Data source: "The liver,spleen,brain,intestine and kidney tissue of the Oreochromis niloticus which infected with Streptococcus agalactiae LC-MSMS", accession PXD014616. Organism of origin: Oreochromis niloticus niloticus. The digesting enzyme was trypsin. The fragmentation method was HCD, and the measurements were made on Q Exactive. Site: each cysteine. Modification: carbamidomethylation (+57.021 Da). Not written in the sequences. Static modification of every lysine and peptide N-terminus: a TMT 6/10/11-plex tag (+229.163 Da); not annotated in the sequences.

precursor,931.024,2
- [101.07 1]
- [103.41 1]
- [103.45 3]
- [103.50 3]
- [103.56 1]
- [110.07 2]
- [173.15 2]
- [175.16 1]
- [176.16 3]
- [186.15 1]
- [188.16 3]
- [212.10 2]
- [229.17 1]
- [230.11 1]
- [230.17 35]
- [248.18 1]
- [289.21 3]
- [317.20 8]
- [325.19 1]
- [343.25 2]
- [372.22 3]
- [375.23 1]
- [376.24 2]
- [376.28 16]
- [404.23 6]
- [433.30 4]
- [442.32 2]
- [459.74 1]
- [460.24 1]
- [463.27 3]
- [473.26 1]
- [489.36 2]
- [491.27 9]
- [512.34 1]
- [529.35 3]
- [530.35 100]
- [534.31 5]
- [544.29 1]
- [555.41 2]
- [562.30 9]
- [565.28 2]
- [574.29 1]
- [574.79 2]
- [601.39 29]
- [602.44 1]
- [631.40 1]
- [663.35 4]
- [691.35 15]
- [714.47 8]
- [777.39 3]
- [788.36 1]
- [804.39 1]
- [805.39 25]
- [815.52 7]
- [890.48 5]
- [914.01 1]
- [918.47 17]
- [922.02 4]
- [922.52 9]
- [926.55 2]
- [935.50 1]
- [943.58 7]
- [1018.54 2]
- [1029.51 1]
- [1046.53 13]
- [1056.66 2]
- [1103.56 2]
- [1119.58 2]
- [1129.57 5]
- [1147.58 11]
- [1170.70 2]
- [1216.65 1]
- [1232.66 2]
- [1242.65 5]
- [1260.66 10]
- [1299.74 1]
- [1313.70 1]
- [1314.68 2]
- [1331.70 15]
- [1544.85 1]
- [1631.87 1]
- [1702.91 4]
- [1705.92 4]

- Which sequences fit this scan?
  SSSAENIQTLAPGK
P(correct): 0.99

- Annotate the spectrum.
  376.28 [y1], 433.30 [y2], 530.35 [y3], 601.39 [y4], 714.47 [y5], 815.52 [y6], 943.58 [y7], 1056.66 [y8], 1170.70 [y9], 1299.74 [y10], 1544.85 [y13], 317.20 [b1], 404.23 [b2], 491.27 [b3], 562.30 [b4], 691.35 [b5], 805.39 [b6], 918.47 [b7], 1046.53 [b8], 1147.58 [b9], 1260.66 [b10], 1331.70 [b11], 512.34 [y3-18], 926.55 [y7-17], 473.26 [b3-18], 544.29 [b4-18], 788.36 [b6-17], 1029.51 [b8-17], 1129.57 [b9-18], 1242.65 [b10-18], 1313.70 [b11-18], 1314.68 [b11-17], 289.21 [a1], 376.24 [a2], 463.27 [a3], 534.31 [a4], 663.35 [a5], 777.39 [a6], 890.48 [a7], 1018.54 [a8], 1119.58 [a9], 1232.66 [a10], 922.02 [parent-18^2], 922.52 [parent-17^2], 212.10 [QT-18 internal], 230.11 [QT internal], 101.07 [immonium Q], 230.17 [intact tag]

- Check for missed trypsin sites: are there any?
  It has none.